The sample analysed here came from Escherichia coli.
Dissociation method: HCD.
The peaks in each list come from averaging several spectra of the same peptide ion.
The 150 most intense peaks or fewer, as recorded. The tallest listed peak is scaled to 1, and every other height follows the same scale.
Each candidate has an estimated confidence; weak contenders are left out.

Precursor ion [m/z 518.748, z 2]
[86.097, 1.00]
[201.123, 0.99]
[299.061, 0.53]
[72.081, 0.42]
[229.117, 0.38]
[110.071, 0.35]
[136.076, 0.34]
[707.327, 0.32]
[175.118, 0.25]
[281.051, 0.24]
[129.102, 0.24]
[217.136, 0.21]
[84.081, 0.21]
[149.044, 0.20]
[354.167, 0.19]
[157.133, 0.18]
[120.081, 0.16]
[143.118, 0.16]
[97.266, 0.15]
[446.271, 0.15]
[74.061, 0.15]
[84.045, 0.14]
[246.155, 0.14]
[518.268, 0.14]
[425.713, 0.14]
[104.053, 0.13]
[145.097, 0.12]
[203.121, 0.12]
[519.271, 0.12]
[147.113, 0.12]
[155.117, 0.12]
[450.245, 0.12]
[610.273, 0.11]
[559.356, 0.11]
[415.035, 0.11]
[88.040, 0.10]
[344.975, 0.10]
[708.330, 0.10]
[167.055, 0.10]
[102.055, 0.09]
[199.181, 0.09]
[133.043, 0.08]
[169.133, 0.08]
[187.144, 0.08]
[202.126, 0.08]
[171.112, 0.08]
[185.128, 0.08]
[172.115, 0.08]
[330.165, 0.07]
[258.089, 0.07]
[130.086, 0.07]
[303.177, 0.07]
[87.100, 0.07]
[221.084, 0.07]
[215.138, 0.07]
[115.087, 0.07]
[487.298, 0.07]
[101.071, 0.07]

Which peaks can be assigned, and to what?
175.12 = y1 +R; 246.16 = y2 +A; 303.18 = y3 +G; 450.25 = y4 +F; 610.27 = y5 +C[+57.0215]; 707.33 = y6 +P; 354.17 = y6^2; 229.12 = b2 +DI; 330.17 = b3 +T; 88.04 = a1; 201.12 = a2; 74.06 = imm T; 86.10 = imm L/I; 120.08 = imm F; 133.04 = imm C(cam); 87.10 = imm L/I 13C; 202.13 = a2 13C; 708.33 = y6 13C

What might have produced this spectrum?
DITPC[+57.0215]FGAR
ID confidence: 99%

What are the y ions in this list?
y1, y2, y3, y4, y5 and y6.

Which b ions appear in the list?
b2 and b3.

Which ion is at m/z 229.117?
m/z 229.117: b2, the first 2 residues (DI), charge 1+.

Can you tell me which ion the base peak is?
m/z: 86.097 | Ion: imm L/I | Description: the immonium ion of leucine or isoleucine